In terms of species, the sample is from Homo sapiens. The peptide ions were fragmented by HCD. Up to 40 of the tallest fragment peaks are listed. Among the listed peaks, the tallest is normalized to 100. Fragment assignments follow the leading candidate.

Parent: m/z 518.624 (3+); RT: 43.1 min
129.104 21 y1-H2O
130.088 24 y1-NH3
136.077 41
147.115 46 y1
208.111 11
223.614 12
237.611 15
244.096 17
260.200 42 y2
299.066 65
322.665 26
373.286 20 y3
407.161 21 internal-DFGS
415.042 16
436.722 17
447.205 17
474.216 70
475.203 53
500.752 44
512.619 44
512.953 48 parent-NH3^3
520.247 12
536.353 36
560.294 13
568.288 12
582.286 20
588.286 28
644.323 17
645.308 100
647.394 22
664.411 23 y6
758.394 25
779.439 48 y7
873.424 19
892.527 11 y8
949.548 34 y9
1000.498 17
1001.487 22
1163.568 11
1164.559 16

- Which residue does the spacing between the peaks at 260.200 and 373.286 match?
  The peaks are 113.086 apart, matching leucine or isoleucine (L/I) with residue mass 113.084.

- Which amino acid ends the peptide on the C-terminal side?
  Lysine, K.

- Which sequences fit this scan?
  EFLKSGIDFGSLLK
Conf.: confident
Alternatives: none found

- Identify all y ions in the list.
  y1, y2, y3, y6, y7, y8 and y9.

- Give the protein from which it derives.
  ATP-binding cassette sub-family C member 4 (ABCC4, O15439), residues 619 to 632.

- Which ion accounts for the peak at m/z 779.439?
  The peak at m/z 779.439 is assigned to y7, which represents the last 7 residues (DFGSLLK), charge 1+.